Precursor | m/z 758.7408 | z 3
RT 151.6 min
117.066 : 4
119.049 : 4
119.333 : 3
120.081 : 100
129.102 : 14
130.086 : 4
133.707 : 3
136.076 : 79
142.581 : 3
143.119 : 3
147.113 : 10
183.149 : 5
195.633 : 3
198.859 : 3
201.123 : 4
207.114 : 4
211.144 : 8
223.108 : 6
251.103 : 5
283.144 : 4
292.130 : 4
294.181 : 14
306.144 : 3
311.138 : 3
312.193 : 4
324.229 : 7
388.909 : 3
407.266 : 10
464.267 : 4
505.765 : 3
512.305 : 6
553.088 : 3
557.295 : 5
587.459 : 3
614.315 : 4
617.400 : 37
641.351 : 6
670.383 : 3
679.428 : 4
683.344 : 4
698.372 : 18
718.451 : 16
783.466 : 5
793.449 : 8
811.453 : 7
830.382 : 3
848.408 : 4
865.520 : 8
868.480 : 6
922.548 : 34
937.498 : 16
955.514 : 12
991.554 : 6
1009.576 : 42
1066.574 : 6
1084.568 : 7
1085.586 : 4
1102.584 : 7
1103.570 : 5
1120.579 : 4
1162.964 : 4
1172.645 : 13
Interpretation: (fo)-ILKEEGIGSFYSGFTPILFK
Assignment confidence: 0.80
Neutral mass: 2273.201 Da
Assigned peaks: 120.081 Imm-F | 129.102 y1-H2O | 130.086 y1-NH3 | 136.076 Imm-Y | 147.113 y1 | 183.149 int PI-CO | 211.144 int PI | 223.108 int YS-CO | 251.103 int YS | 283.144 int FY-CO | 292.130 int GSF | 294.181 y2 | 306.144 int GFT | 311.138 int FY | 312.193 int TPI | 324.229 int PIL | 407.266 y3 | 512.305 b4 | 617.400 y5 | 641.351 b5 | 670.383 a6 | 698.372 b6 | 718.451 y6 | 783.466 a7 | 793.449 b7-H2O | 811.453 b7 | 865.520 y7 | 868.480 b8 | 922.548 y8 | 937.498 b9-H2O | 955.514 b9 | 991.554 y9-H2O | 1009.576 y9 | 1084.568 b10-H2O | 1102.584 b10 | 1172.645 y10

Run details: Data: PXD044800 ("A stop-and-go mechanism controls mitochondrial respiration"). Sampled organism(s): Saccharomyces cerevisiae. The study asks how assembly of respiratory complex IV and ATP synthase (complex V) is coordinated in yeast mitochondria, identifying the protein Mra1 as a brake on complex IV assembly. Mitochondria from wild-type and knockout yeast were analysed by complexome profiling (blue-native gel slices) and by differential label-free proteomics of triplicate mitochondrial preparations. Experimental condition: material: mitochondria. enzyme=trypsin. Acquisition was done on Orbitrap Exploris 480.